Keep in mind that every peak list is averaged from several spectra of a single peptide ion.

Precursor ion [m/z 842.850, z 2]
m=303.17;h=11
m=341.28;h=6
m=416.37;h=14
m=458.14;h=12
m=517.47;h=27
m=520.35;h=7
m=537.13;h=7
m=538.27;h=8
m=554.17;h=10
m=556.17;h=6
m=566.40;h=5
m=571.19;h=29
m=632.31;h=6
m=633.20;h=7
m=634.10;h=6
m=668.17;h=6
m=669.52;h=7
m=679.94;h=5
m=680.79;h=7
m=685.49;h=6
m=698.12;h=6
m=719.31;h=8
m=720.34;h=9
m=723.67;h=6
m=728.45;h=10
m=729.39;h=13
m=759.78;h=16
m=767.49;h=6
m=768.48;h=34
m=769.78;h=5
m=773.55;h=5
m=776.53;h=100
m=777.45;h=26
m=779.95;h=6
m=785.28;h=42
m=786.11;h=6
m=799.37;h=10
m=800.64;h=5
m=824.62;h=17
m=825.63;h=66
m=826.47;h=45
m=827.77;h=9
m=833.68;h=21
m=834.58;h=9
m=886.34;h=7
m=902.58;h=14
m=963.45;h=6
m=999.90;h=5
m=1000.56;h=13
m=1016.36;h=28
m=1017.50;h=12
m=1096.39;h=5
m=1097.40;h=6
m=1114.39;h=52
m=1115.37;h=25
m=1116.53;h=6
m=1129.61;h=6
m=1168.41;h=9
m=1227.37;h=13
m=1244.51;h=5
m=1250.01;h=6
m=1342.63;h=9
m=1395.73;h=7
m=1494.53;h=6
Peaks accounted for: 303.17 y2, 416.37 y3, 517.47 y4, 632.31 y5, 719.31 y6, 886.34 y7, 1000.56 y8, 1114.39 y9, 1342.63 y11, 458.14 b4, 571.19 b5, 799.37 b7, 1168.41 b10, 1016.36 y9-H3PO4, 1096.39 y9-H2O, 1097.40 y9-NH3, 1129.61 y10-H3PO4, 1244.51 y11-H3PO4, 679.94 y12-H3PO4++, 554.17 b5-NH3, 668.17 b6-NH3, 833.68 precursor-H2O++, 1017.50 y9-H3PO4 13C, 1115.37 y9 13C
Hits:
  NNNDINNS[Phospho]SDTLQR [90%]
  NNNDINNSS[Phospho]DTLQR [10%]
Modifications: phosphorylation on S8
Explained intensity: 37%
Bond coverage: 10 of 13
Order not shown by the fragments: Q13-R14

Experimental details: Sample species: Plasmodium falciparum. Fragmentation type: CID. Low-resolution MS/MS; allow 0.5 m/z on fragment masses.